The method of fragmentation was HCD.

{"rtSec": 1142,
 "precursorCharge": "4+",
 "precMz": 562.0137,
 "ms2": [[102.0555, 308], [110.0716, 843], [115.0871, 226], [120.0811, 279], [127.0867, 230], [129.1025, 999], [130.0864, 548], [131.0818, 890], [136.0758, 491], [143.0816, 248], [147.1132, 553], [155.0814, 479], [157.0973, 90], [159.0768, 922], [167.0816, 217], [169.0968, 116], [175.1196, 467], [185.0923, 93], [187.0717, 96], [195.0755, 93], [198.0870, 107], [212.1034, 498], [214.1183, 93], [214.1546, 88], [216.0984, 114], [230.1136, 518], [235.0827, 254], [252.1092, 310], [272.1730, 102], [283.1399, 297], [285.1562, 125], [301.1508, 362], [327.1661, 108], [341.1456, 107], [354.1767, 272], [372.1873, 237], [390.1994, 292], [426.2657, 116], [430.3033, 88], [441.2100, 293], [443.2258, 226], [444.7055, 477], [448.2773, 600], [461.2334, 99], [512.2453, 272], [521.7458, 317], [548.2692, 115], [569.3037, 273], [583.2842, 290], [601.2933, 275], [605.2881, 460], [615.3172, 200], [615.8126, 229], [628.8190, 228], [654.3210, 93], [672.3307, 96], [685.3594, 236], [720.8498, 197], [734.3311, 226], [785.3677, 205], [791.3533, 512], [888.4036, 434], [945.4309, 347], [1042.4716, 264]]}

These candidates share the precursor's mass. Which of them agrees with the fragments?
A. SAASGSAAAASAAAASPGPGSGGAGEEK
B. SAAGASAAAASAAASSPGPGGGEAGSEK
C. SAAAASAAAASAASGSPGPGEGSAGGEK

Answer: C, SAAAASAAAASAASGSPGPGEGSAGGEK. For the b and y ions, the match counts are 10 for A, 10 for B and 18 for C.

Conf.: high
Assignments:
* 147.1132 = y1
* 390.1994 = y4
* 461.2334 = y5
* 548.2692 = y6
* 605.2881 = y7
* 734.3311 = y8
* 791.3533 = y9
* 888.4036 = y10
* 444.7055 = y10++
* 945.4309 = y11
* 1042.4716 = y12
* 521.7458 = y12++
* 159.0768 = b2
* 230.1136 = b3
* 301.1508 = b4
* 372.1873 = b5
* 601.2933 = b8
* 672.3307 = b9
* 129.1025 = y1-H2O
* 130.0864 = y1-NH3
* 443.2258 = y5-H2O
* 212.1034 = b3-H2O
* 283.1399 = b4-H2O
* 354.1767 = b5-H2O
* 441.2100 = b6-H2O
* 512.2453 = b7-H2O
* 583.2842 = b8-H2O
* 654.3210 = b9-H2O
* 131.0818 = a2
* 115.0871 = internal AA-CO
* 127.0867 = internal PG-CO
* 143.0816 = internal AA
* 155.0814 = internal PG
* 157.0973 = internal SP-CO
* 167.0816 = internal SP-H2O
* 185.0923 = internal SP
* 187.0717 = internal GE
* 198.0870 = internal ASG-H2O
* 214.1183 = internal AAA
* 216.0984 = internal ASG
* 285.1562 = internal AAAA
* 341.1456 = internal GPGE
* 102.0555 = immonium E